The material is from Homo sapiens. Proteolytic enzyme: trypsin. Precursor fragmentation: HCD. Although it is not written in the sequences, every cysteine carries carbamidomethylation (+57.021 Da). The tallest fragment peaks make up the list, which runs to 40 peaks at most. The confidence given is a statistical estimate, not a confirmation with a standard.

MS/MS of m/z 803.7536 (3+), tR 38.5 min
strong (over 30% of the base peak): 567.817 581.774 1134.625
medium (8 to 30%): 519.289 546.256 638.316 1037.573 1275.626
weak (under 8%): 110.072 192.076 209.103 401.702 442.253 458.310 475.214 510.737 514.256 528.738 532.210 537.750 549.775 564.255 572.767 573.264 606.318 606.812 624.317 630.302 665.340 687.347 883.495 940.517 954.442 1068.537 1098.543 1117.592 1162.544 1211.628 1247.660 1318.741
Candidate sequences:
1) AHGNTALHM[+15.9949]AAALPPGPAQEAIVR: high
Chemical formula: C104H169N33O31S
Monoisotopic mass: 2408.2383 Da
Intensity explained: 89%
Bonds covered: 13 of 23
Taxon: Homo sapiens
Order taken from the database: A1-H2, G3-L7, P17-E20, A21-I22, V23-R24
Assignments: 567.817 is y11^2, 1134.625 is y11, 581.774 is b12^2, 546.256 is b11^2, 1037.573 is y10, 1275.626 is b13, 638.316 is b13^2, 519.289 is y10^2, 209.103 is b2, 510.737 is b10^2, 940.517 is y9, 1162.544 is b12, 1211.628 is b13-64, 475.214 is b9^2, 573.264 is b12-17^2, 883.495 is y8, 665.340 is b7, 1098.543 is b12-64, 572.767 is b12-18^2, 110.072 is immonium H, 1318.741 is y13, 401.702 is b8^2, 458.310 is y4, 1068.537 is b22^2, 1117.592 is y11-17, 442.253 is y8^2